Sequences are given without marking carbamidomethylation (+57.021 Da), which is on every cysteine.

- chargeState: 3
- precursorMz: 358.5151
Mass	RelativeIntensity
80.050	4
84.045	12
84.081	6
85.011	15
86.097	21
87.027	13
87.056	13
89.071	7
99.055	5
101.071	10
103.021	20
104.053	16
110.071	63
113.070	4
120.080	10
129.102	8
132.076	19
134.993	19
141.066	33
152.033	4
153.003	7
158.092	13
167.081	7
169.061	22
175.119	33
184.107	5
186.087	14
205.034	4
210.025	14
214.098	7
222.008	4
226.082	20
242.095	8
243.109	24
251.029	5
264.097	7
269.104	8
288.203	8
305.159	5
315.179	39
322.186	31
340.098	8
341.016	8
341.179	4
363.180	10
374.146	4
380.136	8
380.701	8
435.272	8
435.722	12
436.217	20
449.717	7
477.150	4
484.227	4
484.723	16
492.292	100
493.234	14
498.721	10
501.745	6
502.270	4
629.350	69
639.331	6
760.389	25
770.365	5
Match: ANQMHGLFR (prob. 99%)
Calculated mass: 1072.5236 Da | Matched intensity: 62% | Bond coverage: 8 of 8 | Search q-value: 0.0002 | Measured neutral mass: 1072.523 Da | Order taken from the database: none
Peak assignments:
  84.05 Imm-Q-NH3
  86.10 Imm-L/I
  87.06 Imm-N
  101.07 Imm-Q
  104.05 Imm-M
  110.07 Imm-H
  120.08 Imm-F
  158.09 a(2)+
  169.06 b(2)-NH3+
  175.12 y(1)+
  186.09 b(2)+
  243.11 int(NQ)
  269.10 int(MH)
  305.16 y(2)-NH3+
  315.18 y(5)++
  322.19 y(2)+
  374.15 int(NQM)
  380.70 y(6)++
  435.27 y(3)+
  436.22 y(7)-NH3++
  492.29 y(4)+
  493.23 y(8)-NH3++
  501.75 y(8)++
  629.35 y(5)+
  760.39 y(6)+

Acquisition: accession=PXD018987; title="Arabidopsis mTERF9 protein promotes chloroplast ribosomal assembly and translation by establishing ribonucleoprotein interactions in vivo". The origin of the sample is Arabidopsis thaliana. Protein cleavage by trypsin. Instrument | Q Exactive.